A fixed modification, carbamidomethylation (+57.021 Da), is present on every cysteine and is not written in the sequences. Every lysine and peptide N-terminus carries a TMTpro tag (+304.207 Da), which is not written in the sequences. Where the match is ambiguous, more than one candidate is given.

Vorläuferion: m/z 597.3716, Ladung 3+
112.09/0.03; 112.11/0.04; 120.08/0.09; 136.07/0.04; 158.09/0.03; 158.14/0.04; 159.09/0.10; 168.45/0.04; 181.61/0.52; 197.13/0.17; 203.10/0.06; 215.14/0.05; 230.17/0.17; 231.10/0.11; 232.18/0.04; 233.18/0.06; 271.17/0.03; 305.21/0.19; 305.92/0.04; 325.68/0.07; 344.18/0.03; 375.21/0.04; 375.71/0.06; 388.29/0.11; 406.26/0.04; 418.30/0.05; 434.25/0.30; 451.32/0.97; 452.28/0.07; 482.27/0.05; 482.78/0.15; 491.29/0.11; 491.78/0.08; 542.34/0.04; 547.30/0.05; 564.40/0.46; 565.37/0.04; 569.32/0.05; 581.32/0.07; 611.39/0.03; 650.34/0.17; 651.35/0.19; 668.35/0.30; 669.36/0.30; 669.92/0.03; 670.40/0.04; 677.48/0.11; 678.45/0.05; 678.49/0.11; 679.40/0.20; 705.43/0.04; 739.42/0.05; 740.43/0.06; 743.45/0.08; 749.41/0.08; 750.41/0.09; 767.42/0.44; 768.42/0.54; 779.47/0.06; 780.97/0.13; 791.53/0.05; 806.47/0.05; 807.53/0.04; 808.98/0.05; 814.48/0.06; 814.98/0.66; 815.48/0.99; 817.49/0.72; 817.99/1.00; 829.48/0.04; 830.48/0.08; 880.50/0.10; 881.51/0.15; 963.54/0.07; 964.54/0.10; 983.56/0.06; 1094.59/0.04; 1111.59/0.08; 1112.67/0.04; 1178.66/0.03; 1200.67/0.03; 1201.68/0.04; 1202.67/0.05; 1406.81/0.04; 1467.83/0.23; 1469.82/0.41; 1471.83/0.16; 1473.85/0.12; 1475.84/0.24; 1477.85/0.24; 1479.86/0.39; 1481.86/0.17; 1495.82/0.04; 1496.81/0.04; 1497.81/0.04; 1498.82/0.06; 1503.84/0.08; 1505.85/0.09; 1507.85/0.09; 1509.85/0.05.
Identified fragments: no ion series assigned
Best hit: unassigned
Observed mass: 1789.093 Da

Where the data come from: Origin (species): Homo sapiens. Sample conditions: material: Merkel cell carcinoma cells. Peptides were produced with trypsin as the protease. Acquired on Orbitrap Eclipse with HCD.